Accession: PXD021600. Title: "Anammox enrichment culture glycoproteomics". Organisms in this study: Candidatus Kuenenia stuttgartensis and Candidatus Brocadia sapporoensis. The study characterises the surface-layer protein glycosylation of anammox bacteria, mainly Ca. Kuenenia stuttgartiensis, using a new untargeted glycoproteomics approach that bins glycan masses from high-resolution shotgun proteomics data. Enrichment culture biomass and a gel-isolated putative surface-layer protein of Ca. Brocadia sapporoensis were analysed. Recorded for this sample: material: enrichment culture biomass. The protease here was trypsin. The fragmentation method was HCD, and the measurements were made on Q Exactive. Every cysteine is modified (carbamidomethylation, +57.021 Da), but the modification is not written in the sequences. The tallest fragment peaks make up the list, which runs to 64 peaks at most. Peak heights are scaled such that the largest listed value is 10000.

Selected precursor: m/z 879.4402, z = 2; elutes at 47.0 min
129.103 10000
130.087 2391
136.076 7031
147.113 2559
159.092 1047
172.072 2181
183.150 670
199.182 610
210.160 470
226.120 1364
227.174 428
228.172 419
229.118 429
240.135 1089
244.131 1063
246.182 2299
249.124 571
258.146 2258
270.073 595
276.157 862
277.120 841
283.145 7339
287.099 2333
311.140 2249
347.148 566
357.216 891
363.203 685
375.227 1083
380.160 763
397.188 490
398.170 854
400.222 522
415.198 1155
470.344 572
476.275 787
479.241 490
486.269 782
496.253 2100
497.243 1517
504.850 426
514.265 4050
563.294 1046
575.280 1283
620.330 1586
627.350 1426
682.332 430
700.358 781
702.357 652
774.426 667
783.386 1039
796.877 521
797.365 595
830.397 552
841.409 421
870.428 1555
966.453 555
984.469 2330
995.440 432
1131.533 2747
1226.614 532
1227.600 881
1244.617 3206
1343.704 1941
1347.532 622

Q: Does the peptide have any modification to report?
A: No, nothing to report.

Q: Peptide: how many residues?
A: 16 amino acid residues.

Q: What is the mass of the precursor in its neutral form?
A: Multiplying (m/z − 1.00728) by 2 gives a neutral mass of 1756.866 Da.

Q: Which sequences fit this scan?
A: NGDKVLFNSYGSTEVK - confident, 99%

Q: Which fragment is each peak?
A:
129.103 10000 y1-H2O+
130.087 2391 y1-NH3+
136.076 7031 imm. Y
147.113 2559 y1+
159.092 1047 unknown
172.072 2181 b2+
183.150 670 unknown
199.182 610 unknown
210.160 470 unknown
226.120 1364 unknown
227.174 428 unknown
228.172 419 y2-H2O+
229.118 429 int(EV)
240.135 1089 unknown
244.131 1063 int(DK)
246.182 2299 y2+
249.124 571 unknown
258.146 2258 unknown
270.073 595 b3-NH3+
276.157 862 unknown
277.120 841 unknown
283.145 7339 unknown
287.099 2333 b3+
311.140 2249 unknown
347.148 566 unknown
357.216 891 y3-H2O+
363.203 685 unknown
375.227 1083 y3+
380.160 763 unknown
397.188 490 b4-H2O+
398.170 854 b4-NH3+
400.222 522 int(GDKV)
415.198 1155 b4+
470.344 572 unknown
476.275 787 y4+
479.241 490 b9-H2O++
486.269 782 a5+
496.253 2100 b5-H2O+
497.243 1517 b5-NH3+
504.850 426 unknown
514.265 4050 b5+
563.294 1046 unknown
575.280 1283 unknown
620.330 1586 y6+
627.350 1426 b6+
682.332 430 unknown
700.358 781 unknown
702.357 652 unknown
774.426 667 b7+
783.386 1039 y7+
796.877 521 unknown
797.365 595 unknown
830.397 552 unknown
841.409 421 unknown
870.428 1555 y8+
966.453 555 y9-H2O+
984.469 2330 y9+
995.440 432 unknown
1131.533 2747 y10+
1226.614 532 y11-H2O+
1227.600 881 y11-NH3+
1244.617 3206 y11+
1343.704 1941 y12+
1347.532 622 unknown

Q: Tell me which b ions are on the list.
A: b2, b3, b4, b5, b6 and b7.